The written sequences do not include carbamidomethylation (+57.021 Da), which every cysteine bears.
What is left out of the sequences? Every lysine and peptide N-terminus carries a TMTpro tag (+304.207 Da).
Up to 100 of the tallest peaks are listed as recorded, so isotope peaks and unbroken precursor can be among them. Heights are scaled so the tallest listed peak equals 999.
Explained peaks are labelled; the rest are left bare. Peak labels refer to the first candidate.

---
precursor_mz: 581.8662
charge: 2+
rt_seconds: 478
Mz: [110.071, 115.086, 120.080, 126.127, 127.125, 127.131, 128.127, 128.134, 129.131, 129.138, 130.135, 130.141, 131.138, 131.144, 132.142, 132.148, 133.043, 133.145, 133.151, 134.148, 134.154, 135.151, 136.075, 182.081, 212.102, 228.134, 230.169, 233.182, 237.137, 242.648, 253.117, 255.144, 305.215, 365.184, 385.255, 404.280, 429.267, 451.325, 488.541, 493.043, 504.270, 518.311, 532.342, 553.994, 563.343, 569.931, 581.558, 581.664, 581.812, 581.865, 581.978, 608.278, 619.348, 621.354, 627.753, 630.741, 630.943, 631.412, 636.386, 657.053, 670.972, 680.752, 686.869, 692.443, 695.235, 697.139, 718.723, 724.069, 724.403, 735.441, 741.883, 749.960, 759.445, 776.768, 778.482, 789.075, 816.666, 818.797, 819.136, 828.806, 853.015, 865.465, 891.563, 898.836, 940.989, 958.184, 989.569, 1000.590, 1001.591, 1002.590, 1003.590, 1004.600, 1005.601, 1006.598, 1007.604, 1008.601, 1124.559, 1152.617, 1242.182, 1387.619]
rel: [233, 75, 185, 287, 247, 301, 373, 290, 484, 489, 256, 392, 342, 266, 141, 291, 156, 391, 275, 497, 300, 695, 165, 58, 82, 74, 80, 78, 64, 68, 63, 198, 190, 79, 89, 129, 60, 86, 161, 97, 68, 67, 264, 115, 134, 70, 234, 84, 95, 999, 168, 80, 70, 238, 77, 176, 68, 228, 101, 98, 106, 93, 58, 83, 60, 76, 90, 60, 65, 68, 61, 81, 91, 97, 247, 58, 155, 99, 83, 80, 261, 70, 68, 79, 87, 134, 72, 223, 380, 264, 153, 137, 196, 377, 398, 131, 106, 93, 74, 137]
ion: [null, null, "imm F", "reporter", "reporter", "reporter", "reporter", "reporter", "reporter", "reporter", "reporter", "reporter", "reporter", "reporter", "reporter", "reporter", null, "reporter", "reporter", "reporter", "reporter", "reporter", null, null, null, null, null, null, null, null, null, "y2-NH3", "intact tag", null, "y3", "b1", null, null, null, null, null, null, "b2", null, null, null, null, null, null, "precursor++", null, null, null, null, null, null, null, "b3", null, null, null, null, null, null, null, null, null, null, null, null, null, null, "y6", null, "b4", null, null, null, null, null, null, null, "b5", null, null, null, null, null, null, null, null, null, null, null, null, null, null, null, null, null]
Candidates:
1. VQVFLPR, strong, 95%
Calculated monoisotopic mass: 1161.7195 Da | Explained intensity: 52% | Protein match: Serpin B8 (SERPINB8, P50452) | Residues: 264-270 | Observed mass: 1161.718 Da | Order not shown by the fragments: P6-R7

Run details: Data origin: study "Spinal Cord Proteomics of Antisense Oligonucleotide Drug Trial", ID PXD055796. The origin of the sample is Homo sapiens. Sample conditions: run type: fraction series; material: spinal cord tissue; extract: high-pH reversed-phase peptide fraction; fraction: 24. The digest was prepared with trypsin. Spectra from Orbitrap Astral, fragmentation method HCD.